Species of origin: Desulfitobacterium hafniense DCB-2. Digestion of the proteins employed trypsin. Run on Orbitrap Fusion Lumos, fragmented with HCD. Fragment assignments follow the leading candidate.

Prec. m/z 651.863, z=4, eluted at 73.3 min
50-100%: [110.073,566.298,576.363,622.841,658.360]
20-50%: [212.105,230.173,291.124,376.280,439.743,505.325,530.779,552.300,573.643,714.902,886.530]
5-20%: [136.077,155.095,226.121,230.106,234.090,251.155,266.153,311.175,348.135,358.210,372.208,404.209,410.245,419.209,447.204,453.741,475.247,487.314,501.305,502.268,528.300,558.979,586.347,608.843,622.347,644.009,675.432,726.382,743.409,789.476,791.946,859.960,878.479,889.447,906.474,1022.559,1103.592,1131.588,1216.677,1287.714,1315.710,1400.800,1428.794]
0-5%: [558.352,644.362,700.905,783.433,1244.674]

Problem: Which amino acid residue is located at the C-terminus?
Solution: That is lysine (K).

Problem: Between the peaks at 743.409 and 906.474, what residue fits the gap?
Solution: A gap of 163.065 fits tyrosine (Y), residue mass 163.063.

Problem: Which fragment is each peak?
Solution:
mz,ion
658.360,b(10) 2+
576.363,y(3)
566.298,b(8) 2+
622.841,b(9) 2+
110.073,imm(H)
505.325,y(2)
376.280,y(1)
886.530,y(6)
291.124,int. HH(ox)
714.902,b(11) 2+
230.173,tag ion
212.105,int. PN
530.779,b(7) 2+
573.643,b(13) 3+
675.432,y(4)
1022.559,y(7)-NH3
1315.710,b(10)
453.741,b(5) 2+
1131.588,b(8)
726.382,b(4)-NH3
878.479,a(5)
372.208,b(4) 2+
859.960,b(13) 2+
1400.800,a(11)
136.077,imm(Y)
789.476,y(5)
251.155,b(2) 2+
906.474,b(5)
1287.714,a(10)
404.209,int. IHH(ox)
644.009,b(15) 3+
475.247,int. AIHH(ox)
1428.794,b(11)
487.314,y(2)-H2O
743.409,b(4)
311.175,int. PNV
501.305,b(2)
410.245,int. PGAIA
889.447,b(5)-NH3
226.121,int. PGA
1103.592,a(8)
1216.677,a(9)
502.268,b(6) 2+
1244.674,b(9)
783.433,b(12) 2+
558.352,y(3)-H2O

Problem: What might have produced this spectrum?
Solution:
1. (tmt)-RDQNYPGAIAIHH(ox)PNVAEK(tmt) | probable, 85%
2. (tmt)-RDQNYPGAIAIH(ox)HPNVAEK(tmt) | outside chance, 5%
The site of the modification is ambiguous.

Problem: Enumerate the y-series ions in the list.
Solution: y1, y2, y3, y4, y5 and y6.

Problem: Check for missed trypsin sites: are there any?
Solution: The peptide has 1, after R1.

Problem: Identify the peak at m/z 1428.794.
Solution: m/z 1428.794, ion b(11), the first 11 residues (RDQNYPGAIAI), charge 1+.